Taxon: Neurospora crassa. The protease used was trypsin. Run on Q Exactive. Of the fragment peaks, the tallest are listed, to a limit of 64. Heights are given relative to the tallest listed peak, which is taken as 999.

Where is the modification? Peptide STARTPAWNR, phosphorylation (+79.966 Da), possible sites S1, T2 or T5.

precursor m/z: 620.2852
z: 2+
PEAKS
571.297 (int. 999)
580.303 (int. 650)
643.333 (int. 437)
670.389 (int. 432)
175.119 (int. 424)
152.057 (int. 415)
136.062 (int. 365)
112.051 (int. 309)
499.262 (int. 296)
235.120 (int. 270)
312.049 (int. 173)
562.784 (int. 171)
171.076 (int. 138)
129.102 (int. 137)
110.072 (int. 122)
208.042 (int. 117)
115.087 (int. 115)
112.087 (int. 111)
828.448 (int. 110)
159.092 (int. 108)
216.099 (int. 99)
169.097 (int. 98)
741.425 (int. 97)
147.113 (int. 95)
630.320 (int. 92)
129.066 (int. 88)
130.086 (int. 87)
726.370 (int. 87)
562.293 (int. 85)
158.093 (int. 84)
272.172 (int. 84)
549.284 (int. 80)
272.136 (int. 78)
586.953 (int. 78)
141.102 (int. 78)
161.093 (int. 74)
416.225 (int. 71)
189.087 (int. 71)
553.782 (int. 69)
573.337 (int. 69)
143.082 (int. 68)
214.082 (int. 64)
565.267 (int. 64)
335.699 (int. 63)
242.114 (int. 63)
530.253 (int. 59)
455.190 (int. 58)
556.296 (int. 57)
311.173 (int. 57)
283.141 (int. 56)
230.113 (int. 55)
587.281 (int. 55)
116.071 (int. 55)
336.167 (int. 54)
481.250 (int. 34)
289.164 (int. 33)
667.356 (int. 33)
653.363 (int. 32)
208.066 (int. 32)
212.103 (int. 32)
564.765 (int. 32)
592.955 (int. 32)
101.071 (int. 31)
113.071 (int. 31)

The site is T5, and the peptide is written START[Phospho]PAWNR. What is seen for b2 at 189.087 and b4 at 416.225 fits T5 and does not fit T2. Fits T5, not S1: b2 at 189.087 and b4 at 416.225.

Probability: 99%
Labelled peaks: {"y1 +R": 175.12, "y2 +N": 289.16, "y5 +PAW": 643.33, "b2 +ST": 189.09, "b4 +AR": 416.23, "y1-NH3": 158.09, "y2-NH3": 272.14, "y6-H3PO4": 726.37, "b2-H2O": 171.08, "b3-H2O": 242.11, "b5-H3PO4": 499.26, "b7-H3PO4": 667.36, "a2": 161.09, "precursor-H3PO4++": 571.30, "imm(R-NH3)": 112.09, "imm(W)": 159.09}